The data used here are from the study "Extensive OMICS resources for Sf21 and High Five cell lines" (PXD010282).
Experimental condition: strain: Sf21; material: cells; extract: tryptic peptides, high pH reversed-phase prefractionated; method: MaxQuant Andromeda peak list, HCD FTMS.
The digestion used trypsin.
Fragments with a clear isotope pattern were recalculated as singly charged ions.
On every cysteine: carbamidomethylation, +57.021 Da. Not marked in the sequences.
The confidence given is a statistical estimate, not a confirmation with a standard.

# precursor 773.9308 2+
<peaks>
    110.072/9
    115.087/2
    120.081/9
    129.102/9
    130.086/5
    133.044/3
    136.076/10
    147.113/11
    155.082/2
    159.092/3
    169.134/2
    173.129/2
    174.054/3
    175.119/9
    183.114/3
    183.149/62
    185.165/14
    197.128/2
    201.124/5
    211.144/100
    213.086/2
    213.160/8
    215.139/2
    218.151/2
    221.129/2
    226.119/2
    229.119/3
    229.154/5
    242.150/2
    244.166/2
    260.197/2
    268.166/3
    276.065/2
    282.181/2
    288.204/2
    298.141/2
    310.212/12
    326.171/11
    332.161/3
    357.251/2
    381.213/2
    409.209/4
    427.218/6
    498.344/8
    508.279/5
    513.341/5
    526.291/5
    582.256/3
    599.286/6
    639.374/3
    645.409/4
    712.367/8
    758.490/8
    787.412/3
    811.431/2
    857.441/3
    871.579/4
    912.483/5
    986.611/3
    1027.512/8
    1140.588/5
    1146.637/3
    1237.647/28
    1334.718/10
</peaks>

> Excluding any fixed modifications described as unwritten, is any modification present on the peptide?
None to report.

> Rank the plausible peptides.
LVSTCDILFPILR
Chance of being right: 0.90
Other contenders: none in contention

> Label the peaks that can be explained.
a2 at 185.165 | y11 at 1334.718 | imm(F) at 120.081 | y1 at 175.119 | y6 at 758.490 | b2 at 213.160 | y4 at 498.344 | y5 at 645.409 | y7 at 871.579 | imm(C(cam)) at 133.044 | y9 at 1146.637 | y8 at 986.611 | b3-18 at 282.181 | y2 at 288.204